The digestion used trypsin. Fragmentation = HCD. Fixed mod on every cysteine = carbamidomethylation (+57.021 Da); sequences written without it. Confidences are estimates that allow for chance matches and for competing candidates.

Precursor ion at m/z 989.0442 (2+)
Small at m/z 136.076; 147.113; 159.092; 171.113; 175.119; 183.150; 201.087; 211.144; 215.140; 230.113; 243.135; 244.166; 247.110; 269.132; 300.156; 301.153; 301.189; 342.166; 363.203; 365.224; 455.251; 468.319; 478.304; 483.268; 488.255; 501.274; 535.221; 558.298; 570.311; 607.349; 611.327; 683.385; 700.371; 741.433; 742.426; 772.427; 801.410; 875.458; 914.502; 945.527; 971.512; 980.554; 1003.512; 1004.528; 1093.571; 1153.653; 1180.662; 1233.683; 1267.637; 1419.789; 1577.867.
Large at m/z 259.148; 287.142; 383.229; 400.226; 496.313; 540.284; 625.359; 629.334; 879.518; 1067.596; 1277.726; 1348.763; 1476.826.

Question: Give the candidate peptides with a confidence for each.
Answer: (+26.02)-LM(+15.99)ITGAAPISTPVLTFFR (0.90)

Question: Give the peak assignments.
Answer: y(11) at 1277.726, b(2) at 287.142, a(2) at 259.148, y(12) at 1348.763, b(6) at 629.334, b(5)-H2O at 540.284, b(3) at 400.226, y(9) at 1067.596, y(7) at 879.518, y(14) at 1476.826, y(1) at 175.119, y(15) at 1577.867, b(5) at 558.298, internal PI at 211.144, internal TGA at 230.113, b(4) at 501.274, b(6)-H2O at 611.327, y(8) at 980.554, y(13) at 1419.789, b(7) at 700.371, b(2)-H2O at 269.132, internal PI-CO at 183.150, b(4)-H2O at 483.268, y(4) at 570.311, internal IT at 215.140, y(10) at 1180.662, y(5) at 683.385, internal TGAA at 301.153

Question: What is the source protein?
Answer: Long-chain-fatty-acid--CoA ligase 5 (Acsl5, Q8JZR0), residues 415 to 432.

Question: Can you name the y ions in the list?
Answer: y1, y4, y5, y7, y8, y9, y10, y11, y12, y13, y14 and y15.

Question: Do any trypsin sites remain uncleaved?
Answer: It has none.